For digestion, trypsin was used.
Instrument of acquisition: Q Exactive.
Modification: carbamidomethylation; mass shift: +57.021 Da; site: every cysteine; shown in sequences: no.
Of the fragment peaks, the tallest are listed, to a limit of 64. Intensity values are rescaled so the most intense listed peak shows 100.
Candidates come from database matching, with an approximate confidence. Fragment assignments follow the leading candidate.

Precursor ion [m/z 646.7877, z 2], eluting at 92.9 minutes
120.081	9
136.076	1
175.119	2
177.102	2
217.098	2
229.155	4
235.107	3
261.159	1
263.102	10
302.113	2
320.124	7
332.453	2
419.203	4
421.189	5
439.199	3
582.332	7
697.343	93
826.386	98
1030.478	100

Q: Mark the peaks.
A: 175.119: y1, 697.343: y6, 826.386: y7, 1030.478: y9, 263.102: b2, 320.124: b3, 419.203: y3-NH3, 302.113: b3-H2O, 235.107: a2, 120.081: imm F

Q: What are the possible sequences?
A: {"FDGFEGGFNFR": "very strong"}

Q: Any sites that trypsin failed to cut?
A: No.

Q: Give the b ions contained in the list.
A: b2 and b3.

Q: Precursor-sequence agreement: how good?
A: The theoretical value, m/z 646.7884, yields a relative error of -1.0 ppm.

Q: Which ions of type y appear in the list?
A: y1, y6, y7 and y9.